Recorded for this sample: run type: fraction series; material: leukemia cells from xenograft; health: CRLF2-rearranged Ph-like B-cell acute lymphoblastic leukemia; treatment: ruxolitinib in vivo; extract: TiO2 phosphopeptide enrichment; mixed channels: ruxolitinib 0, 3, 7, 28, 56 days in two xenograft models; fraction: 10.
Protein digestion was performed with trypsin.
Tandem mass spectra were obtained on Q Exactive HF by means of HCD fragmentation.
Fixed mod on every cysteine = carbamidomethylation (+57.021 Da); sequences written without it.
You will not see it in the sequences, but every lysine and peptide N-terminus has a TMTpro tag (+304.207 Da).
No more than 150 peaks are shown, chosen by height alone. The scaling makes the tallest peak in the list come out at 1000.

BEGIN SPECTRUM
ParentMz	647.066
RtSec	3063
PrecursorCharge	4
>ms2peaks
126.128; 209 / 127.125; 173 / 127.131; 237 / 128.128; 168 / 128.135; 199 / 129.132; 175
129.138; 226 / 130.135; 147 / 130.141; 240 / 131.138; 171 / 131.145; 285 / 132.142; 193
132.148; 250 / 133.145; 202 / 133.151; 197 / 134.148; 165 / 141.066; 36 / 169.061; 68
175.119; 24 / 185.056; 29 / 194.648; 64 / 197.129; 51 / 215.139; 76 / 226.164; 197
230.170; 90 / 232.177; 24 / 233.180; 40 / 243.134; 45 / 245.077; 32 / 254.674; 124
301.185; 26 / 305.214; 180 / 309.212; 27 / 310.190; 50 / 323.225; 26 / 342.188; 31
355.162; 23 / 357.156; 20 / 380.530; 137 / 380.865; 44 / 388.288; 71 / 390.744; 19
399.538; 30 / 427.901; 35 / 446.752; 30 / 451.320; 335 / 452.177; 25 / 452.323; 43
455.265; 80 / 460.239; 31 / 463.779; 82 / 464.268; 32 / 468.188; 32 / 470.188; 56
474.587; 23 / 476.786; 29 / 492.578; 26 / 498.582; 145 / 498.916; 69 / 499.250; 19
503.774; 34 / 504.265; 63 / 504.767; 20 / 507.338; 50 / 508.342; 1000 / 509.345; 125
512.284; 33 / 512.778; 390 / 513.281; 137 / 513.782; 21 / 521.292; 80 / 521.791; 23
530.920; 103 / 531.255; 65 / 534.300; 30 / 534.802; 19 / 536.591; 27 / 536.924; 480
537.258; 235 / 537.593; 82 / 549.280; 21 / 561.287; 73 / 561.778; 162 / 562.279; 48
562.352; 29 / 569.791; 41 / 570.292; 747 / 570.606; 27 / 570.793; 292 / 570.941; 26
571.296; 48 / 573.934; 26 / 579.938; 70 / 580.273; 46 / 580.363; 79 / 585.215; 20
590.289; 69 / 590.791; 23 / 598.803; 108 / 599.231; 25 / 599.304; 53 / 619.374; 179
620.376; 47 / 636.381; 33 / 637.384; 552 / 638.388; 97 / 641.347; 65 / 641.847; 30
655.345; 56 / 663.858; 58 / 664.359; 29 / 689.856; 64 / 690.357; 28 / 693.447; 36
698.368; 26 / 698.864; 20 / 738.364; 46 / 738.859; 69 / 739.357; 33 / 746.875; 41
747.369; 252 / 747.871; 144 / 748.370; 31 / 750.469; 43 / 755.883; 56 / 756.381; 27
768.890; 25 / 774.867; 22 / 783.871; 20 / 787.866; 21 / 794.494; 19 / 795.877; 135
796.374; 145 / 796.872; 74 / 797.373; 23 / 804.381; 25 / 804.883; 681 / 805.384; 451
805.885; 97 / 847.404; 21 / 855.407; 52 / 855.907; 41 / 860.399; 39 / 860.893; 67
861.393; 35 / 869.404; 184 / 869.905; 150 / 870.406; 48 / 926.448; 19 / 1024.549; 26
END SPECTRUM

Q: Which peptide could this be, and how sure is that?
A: RRYEDDGIS(+79.97)DDEIEGK
Match probability: 99%

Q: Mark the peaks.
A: tag reporter at 126.128, tag reporter at 127.125, tag reporter at 127.131, tag reporter at 128.128, tag reporter at 128.135, tag reporter at 129.132, tag reporter at 129.138, tag reporter at 130.135, tag reporter at 130.141, tag reporter at 131.138, tag reporter at 131.145, tag reporter at 132.142, tag reporter at 132.148, tag reporter at 133.145, tag reporter at 133.151, tag reporter at 134.148, internal EI-CO at 215.139, y1^2 at 226.164, internal EI at 243.134, internal ED at 245.077, y2^2 at 254.674, whole tag at 305.214, b2^2 at 309.212, y3-H2O^2 at 310.190, b5^3 at 342.188, b6^3 at 380.530, b6^3 isotope at 380.865, b3^2 at 390.744, b7^3 at 399.538, b4-NH3^2 at 446.752, y1 at 451.320, y1 isotope at 452.323, b4^2 at 455.265, b5-H2O^2 at 503.774, b5-NH3^2 at 504.265, b5-NH3^2 isotope at 504.767, y2 at 508.342, y2 isotope at 509.345, b5^2 at 512.778, b5^2 isotope at 513.281, b5^2 2nd isotope at 513.782, b6-H2O^2 at 561.287, b6-NH3^2 at 561.778, b6-NH3^2 isotope at 562.279, b6^2 at 570.292, b6^2 isotope at 570.793, b6^2 2nd isotope at 571.296, b7-NH3^2 at 590.289, b7-NH3^2 isotope at 590.791, b7^2 at 598.803, b7^2 isotope at 599.304, y3-H2O at 619.374, y3-H2O isotope at 620.376, y3 at 637.384, y3 isotope at 638.388, b8^2 at 655.345, b9-H3PO4^2 at 689.856, b9-H3PO4^2 isotope at 690.357, b10-H3PO4^2 at 747.369, b10-H3PO4^2 isotope at 747.871, b10-H3PO4^2 2nd isotope at 748.370, y4 at 750.469, b11-H3PO4^2 at 804.883, b11-H3PO4^2 isotope at 805.384, b11-H3PO4^2 2nd isotope at 805.885, b12-H3PO4^2 at 869.404, b12-H3PO4^2 isotope at 869.905, b12-H3PO4^2 2nd isotope at 870.406, b5 at 1024.549